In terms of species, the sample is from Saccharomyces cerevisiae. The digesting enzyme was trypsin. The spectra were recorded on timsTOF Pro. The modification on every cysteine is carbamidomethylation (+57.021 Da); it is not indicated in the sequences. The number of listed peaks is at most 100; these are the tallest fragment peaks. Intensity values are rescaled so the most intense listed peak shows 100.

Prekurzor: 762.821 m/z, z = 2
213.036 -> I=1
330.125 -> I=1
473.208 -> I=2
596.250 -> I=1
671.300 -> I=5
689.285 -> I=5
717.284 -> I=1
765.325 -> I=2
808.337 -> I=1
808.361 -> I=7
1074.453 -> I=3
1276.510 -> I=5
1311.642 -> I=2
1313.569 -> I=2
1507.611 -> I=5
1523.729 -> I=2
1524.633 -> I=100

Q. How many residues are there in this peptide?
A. 12 amino acid residues.

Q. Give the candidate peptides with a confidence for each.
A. FTSDEHHFSMMR (99%)

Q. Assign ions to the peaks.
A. 473.208 -> y7 2+; 671.300 -> y5; 689.285 -> y11 2+; 717.284 -> b6; 808.361 -> y6; 1074.453 -> y8; 1276.510 -> y10; 1524.633 -> p

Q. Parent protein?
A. CDP-diacylglycerol--serine O-phosphatidyltransferase (CHO1, P08456), residues 67 to 78.

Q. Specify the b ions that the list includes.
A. b6.

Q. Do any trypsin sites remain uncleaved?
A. None present.

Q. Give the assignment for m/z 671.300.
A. The peak at m/z 671.300 comes from y5, that is, the last 5 residues (FSMMR), charge 1+.